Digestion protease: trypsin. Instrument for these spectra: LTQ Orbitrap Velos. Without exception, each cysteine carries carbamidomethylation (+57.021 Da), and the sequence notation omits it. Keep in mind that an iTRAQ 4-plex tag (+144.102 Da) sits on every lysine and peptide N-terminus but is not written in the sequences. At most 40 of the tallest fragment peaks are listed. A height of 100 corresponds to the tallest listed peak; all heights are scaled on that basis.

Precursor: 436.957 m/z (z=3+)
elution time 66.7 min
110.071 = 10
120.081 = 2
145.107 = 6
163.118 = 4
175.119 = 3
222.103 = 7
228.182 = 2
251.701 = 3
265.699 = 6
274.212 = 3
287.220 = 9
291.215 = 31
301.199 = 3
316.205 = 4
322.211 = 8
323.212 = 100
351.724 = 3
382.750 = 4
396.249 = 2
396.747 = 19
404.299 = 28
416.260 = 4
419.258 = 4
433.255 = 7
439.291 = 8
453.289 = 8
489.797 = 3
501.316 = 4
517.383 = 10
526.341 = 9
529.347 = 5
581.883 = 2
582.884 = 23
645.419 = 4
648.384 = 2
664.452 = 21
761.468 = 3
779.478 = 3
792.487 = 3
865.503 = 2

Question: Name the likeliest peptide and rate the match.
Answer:
#1 LKDFLIK [0.99]

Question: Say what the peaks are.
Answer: y1 at 291.215, y2 at 404.299, y3 at 517.383, y4 at 664.452, y5 at 779.478, y6++ at 526.341, b2++ at 265.699, b3 at 645.419, b3++ at 323.212, b4 at 792.487, b4++ at 396.747, b5++ at 453.289, y5-H2O at 761.468, b6-NH3++ at 501.316, internal-KDFL at 648.384, immonium F at 120.081, tag ion at 145.107

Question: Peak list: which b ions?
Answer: b2, b3, b4 and b5.